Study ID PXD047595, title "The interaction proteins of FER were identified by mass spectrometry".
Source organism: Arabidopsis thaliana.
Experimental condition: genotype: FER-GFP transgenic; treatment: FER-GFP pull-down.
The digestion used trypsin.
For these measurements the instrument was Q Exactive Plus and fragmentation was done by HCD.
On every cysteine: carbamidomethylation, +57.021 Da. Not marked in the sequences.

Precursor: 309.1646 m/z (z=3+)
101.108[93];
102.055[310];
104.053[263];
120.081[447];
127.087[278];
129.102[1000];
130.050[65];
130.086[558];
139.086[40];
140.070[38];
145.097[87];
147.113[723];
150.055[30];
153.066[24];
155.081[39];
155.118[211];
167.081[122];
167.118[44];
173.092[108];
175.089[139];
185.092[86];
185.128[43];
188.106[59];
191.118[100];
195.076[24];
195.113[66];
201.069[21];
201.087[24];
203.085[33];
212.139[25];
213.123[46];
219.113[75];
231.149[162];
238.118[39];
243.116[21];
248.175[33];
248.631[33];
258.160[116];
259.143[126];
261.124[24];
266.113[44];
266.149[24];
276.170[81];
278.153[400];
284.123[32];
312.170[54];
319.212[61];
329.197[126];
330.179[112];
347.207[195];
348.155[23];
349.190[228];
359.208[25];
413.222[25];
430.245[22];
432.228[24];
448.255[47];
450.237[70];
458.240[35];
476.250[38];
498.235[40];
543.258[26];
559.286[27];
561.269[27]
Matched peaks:
* 101.11 = a1
* 102.06 = imm(E)
* 104.05 = imm(M)
* 120.08 = imm(F)
* 129.10 = y1-H2O
* 130.09 = y1-NH3
* 145.10 = internal TA-CO
* 147.11 = y1
* 155.08 = internal TA-H2O
* 173.09 = internal TA
* 175.09 = internal AM-CO
* 191.12 = internal FA-CO
* 201.09 = internal AE
* 203.09 = internal AM
* 219.11 = internal FA
* 248.18 = a2
* 258.16 = b2-H2O
* 259.14 = b2-NH3
* 261.12 = y2-NH3
* 276.17 = b2
* 278.15 = y2
* 319.21 = a3
* 329.20 = b3-H2O
* 330.18 = b3-NH3
* 347.21 = b3
* 348.16 = internal FAE
* 349.19 = y3
* 432.23 = y4-H2O
* 448.26 = a4
* 450.24 = y4
* 458.24 = b4-H2O
* 476.25 = b4
* 559.29 = b5-H2O
* 561.27 = y5-H2O
First choice: KFAETAMK
Reliability: confident
Modifications: none
Formula: C41H68N10O12S
Monoisotopic mass: 924.4739 Da
Precursor mass error: -2.1 ppm
Explained intensity: 77%
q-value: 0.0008
Precursor neutral mass: 924.472 Da
Residues the ladder does not order: K1-F2